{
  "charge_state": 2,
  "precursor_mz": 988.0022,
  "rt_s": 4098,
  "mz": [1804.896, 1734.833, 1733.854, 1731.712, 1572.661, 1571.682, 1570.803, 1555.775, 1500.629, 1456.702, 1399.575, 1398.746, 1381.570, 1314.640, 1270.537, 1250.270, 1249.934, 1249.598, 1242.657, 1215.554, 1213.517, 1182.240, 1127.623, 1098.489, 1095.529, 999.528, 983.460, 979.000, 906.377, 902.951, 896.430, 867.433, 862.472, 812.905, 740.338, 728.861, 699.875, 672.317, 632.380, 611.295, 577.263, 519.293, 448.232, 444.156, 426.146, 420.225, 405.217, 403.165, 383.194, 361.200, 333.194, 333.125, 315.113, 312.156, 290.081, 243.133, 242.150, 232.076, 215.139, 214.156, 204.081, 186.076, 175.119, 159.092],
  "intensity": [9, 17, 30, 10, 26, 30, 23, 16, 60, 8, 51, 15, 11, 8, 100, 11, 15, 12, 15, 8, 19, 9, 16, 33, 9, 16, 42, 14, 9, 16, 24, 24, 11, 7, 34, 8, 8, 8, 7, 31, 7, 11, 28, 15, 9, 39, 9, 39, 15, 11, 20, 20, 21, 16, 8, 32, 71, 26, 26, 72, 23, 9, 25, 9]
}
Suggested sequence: (cam)-IAYGDGVDKHTELVSWK
Confidence in the match: 70%
Lower-ranked matches: another sequence or form [30%]
Observed mass: 1973.990 Da
Assignments:
- a2+, 214.16
- b2+, 242.15
- y3+, 420.23
- y15+, 1733.85
- y15++, 867.43
- y14+, 1570.80
- y2+, 333.19
- y9+, 1127.62
- b14+, 1555.78
- y8+, 999.53
- y16++, 902.95
- y12+, 1398.75
- y10+, 1242.66
- precursor-H2O++, 979.00
- y7+, 862.47
- y4+, 519.29
- b3+, 405.22
- W immonium, 159.09
- y16+, 1804.90
- b10-H2O+, 1095.53
- b13+, 1456.70
- b12++, 672.32
- y12++, 699.88
- b13++, 728.86
- y5+, 632.38
- b5+, 577.26
- b15-H2O++, 812.91

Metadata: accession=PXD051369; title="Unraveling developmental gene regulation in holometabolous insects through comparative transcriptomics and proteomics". Species: Bombyx mori. Conditions of this sample: material: whole animal; time: pupa, day 3 post-pupation; stage: pupa. Enzymatic digestion was performed using trypsin. Data were collected with HCD fragmentation on Orbitrap Exploris 480.